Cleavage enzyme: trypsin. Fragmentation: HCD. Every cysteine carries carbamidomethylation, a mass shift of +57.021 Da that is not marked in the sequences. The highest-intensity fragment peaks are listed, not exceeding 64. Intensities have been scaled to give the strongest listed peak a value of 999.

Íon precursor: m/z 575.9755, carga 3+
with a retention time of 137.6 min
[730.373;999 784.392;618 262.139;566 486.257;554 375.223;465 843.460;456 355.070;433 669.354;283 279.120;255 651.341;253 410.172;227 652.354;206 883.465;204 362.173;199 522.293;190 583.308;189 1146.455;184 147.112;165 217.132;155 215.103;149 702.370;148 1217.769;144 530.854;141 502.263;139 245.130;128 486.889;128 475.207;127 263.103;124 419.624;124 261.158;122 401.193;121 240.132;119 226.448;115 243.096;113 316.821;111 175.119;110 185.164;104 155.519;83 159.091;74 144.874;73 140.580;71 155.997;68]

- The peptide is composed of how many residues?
  Its length is 14 residues.

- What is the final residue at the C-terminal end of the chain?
  K, lysine.

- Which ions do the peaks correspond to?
  y1 +K: 147.112
y2 +N(deam): 262.139
y3 +L: 375.223
y4 +F: 522.293
y5 +F: 669.354
y6 +D: 784.392
y7 +V: 883.465
b4: 486.257
b5 +P: 583.308
b6 +F: 730.373
b7 +L: 843.460
b2-H2O: 240.132
int VD: 215.103
int PF-CO: 217.132
int PF: 245.130
int FL: 261.158
int DF: 263.103
int VDF: 362.173
int DFF: 410.172

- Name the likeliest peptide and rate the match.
  KEDIPFLVDFFLN(deam)K
Conf.: 0.98